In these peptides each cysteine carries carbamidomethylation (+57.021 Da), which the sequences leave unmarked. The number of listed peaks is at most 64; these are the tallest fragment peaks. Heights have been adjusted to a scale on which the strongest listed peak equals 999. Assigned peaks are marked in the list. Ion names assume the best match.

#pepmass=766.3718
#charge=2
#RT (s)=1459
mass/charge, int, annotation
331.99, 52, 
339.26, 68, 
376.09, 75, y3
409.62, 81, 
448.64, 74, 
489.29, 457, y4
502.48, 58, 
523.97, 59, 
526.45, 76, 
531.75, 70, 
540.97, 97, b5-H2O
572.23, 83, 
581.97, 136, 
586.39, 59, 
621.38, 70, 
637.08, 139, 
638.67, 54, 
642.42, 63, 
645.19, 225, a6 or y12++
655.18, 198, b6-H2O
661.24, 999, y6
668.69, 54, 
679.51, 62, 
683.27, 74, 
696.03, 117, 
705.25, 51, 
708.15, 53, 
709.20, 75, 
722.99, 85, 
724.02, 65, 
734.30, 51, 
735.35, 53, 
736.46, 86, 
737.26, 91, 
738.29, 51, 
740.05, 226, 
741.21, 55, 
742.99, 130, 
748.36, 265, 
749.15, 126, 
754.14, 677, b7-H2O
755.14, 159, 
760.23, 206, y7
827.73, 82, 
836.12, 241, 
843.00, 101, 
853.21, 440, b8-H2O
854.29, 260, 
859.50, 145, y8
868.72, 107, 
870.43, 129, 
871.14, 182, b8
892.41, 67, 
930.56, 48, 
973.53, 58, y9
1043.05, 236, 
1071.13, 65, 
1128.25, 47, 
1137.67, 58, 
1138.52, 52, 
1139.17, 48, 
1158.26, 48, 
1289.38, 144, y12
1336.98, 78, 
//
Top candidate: ELSDNNVVGDINSR
Match confidence: 99%
Molecular formula: C61H102N20O26 | Precursor mass error: +1.1 ppm | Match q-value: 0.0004 | From protein: DNA-binding transcriptional regulator LsrR (DeoR family) (C8U37_11149, A0A2T5IJE7) | Location: 231-244 | Precursor neutral mass: 1530.729 Da

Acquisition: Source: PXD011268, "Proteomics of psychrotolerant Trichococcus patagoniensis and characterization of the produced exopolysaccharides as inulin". Organism(s): Trichococcus patagoniensis. Recorded for this sample: strain: DSM 18806T; material: cells; treatment: growth at 30 °C; extract: French press lysate, in-gel tryptic digest; fraction: gel slice c. Proteolytic enzyme: trypsin. The instrument in this experiment was LTQ Orbitrap; ions were fragmented by CID. Expect fragment mass errors of up to 0.5 m/z.